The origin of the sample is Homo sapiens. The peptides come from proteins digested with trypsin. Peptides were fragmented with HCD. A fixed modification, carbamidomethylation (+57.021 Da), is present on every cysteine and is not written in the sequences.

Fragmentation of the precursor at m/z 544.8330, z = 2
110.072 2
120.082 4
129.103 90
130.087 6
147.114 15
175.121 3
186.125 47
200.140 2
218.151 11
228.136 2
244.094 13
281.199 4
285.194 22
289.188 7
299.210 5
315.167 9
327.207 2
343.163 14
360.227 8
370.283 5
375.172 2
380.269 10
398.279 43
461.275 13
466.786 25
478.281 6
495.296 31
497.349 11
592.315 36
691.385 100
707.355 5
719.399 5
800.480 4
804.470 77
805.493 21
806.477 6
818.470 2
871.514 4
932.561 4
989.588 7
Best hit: VGKIVMTAAAK (99%)
Mods: none; Molecular formula: C48H89N13O13S; Precursor mass error: +8.3 ppm; Share of listed intensity explained: 87%; Cleavages seen: 10 of 10; Source protein: Aldehyde dehydrogenase family 3 member B1 (ALDH3B1, P43353)
Peak annotations: 147.114: y1 | 218.151: y2 | 289.188: y3 | 360.227: y4 | 461.275: y5 | 592.315: y6 | 691.385: y7 | 804.470: y8 | 932.561: y9 | 466.786: y9 2+ | 989.588: y10 | 495.296: y10 2+ | 285.194: b3 | 398.279: b4 | 497.349: b5 | 800.480: b8 | 871.514: b9 | 130.087: y1-NH3 | 200.140: y2-H2O | 380.269: b4-H2O | 129.103: a2 | 370.283: a4 | 186.125: int GK | 299.210: int GKI | 315.167: int TAAA | 375.172: int MTAA